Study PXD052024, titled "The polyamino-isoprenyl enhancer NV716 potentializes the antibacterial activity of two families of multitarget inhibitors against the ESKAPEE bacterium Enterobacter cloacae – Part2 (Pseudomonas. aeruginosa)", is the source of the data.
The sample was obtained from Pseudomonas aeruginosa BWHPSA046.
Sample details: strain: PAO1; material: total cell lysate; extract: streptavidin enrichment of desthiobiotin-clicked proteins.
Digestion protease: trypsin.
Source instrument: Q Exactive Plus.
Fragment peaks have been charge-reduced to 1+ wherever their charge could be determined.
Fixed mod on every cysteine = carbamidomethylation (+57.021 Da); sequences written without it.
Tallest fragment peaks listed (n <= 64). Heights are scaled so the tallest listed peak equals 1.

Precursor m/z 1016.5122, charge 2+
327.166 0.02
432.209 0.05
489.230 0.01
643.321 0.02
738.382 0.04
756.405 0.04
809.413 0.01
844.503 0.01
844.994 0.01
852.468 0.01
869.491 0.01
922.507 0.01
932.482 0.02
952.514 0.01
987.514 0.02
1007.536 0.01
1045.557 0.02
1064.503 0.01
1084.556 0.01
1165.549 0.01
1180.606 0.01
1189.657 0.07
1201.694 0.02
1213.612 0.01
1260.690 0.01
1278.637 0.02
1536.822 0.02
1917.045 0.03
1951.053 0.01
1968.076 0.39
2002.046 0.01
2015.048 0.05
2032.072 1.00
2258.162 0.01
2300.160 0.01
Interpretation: LGLEDEDAPGLLAATDYIR
Certainty: 90%
Modified residues: none
Monoisotopic mass: 2031.0161 Da
Mass error: -3.1 ppm
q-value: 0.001
Observed mass: 2031.010 Da
Residues whose order the peaks leave open: L1-D7, P9-L11, A14-R19
Ions assigned: y6 = 738.382 | y7 = 809.413 | y8 = 922.507 | y11 = 1189.657 | y12 = 1260.690